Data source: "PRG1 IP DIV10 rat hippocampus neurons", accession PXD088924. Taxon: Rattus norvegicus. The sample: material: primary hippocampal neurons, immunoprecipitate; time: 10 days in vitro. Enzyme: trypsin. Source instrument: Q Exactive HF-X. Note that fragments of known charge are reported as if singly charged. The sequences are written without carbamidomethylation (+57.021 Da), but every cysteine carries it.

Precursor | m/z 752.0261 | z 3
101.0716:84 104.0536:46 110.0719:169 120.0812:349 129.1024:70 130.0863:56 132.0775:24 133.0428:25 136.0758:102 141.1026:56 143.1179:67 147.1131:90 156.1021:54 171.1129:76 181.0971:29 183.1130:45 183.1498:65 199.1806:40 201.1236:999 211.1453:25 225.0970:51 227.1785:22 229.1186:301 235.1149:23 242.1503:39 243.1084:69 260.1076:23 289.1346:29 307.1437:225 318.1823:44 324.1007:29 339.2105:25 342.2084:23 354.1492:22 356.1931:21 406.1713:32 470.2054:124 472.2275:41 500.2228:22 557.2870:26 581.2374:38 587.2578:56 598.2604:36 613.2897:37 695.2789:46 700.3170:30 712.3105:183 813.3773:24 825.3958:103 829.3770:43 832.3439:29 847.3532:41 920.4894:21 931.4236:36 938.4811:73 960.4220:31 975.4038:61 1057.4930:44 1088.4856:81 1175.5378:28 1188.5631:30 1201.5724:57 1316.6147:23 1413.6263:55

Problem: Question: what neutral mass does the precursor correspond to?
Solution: By the relation M = (m/z − 1.00728) × 3, M is 2253.056 Da.

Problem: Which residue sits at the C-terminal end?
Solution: It is lysine (K).

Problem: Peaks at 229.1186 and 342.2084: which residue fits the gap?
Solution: The gap amounts to 113.0898; the matching residue is leucine or isoleucine (L/I) at residue mass 113.0841.

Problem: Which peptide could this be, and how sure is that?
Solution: DILGAFSHSEMQLINQYCK
Confidence: confident

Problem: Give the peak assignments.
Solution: 147.11 -> y1, 307.14 -> y2, 470.21 -> y3, 598.26 -> y4, 712.31 -> y5, 825.40 -> y6, 938.48 -> y7, 1413.63 -> y11, 229.12 -> b2, 342.21 -> b3, 1057.49 -> b10, 1316.61 -> b12, 129.10 -> y1-H2O, 130.09 -> y1-NH3, 289.13 -> y2-H2O, 581.24 -> y4-NH3, 695.28 -> y5-NH3, 201.12 -> a2, 143.12 -> LG-CO internal, 171.11 -> LG internal, 225.10 -> SH internal, 242.15 -> QL internal, 243.11 -> NQ internal, 260.11 -> MQ internal, 324.10 -> YC internal, 356.19 -> INQ internal, 406.17 -> NQY internal, 101.07 -> imm Q, 104.05 -> imm M, 110.07 -> imm H, 120.08 -> imm F, 133.04 -> imm C(cam), 136.08 -> imm Y

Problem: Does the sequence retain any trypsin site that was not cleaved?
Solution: Zero.

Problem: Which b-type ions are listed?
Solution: b2, b3, b10 and b12.

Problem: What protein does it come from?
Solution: Semaphorin-3C (Sema3c, F7FHT4), residues 701 to 719; number of other genes with the same peptide: 1.

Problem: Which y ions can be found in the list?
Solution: y1, y2, y3, y4, y5, y6, y7 and y11.